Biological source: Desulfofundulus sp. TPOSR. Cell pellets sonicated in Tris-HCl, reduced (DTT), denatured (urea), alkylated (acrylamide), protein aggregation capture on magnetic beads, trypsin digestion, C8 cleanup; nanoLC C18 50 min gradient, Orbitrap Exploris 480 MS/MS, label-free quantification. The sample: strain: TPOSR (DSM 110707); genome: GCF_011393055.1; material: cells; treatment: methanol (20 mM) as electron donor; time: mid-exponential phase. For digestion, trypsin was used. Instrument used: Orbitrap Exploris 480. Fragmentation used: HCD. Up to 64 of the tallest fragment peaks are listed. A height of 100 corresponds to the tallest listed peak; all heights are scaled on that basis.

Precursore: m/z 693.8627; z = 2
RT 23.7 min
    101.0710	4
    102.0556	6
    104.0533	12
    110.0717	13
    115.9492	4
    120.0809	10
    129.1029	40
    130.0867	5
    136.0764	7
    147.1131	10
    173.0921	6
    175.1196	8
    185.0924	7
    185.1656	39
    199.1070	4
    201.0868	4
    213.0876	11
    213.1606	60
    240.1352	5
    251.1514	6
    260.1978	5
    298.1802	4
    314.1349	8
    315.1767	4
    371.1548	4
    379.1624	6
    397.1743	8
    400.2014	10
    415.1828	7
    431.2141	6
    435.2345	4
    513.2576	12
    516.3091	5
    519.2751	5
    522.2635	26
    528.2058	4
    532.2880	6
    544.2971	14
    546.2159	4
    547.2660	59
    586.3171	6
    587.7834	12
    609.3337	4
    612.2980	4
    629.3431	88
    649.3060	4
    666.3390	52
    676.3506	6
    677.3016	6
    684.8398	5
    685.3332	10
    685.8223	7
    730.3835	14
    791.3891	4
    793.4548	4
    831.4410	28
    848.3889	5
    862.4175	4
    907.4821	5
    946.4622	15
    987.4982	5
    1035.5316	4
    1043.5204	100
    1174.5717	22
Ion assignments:
mz,ion
175.1196,y1 +R
435.2345,y3 +PY
532.2880,y4 +P
629.3431,y5 +P
730.3835,y6 +T
831.4410,y7 +T
946.4622,y8 +D
1043.5204,y9 +P
522.2635,y9²⁺
1174.5717,y10 +M
587.7834,y10²⁺
213.1606,b2 +VI
513.2576,y9-H2O²⁺
185.1656,a2
185.0924,internal-PD-CO
199.1070,internal-TP
213.0876,internal-PD
314.1349,internal-PDT
415.1828,internal-PDTT
104.0533,immonium M
136.0764,immonium Y
Peptide candidates:
* VIMPDTTPPPYR (99%)
Modifications: none
Formula: C63H99N15O18S
Monoisotopic mass: 1385.7013 Da
Explained intensity: 56%
Bonds covered: 9 of 11
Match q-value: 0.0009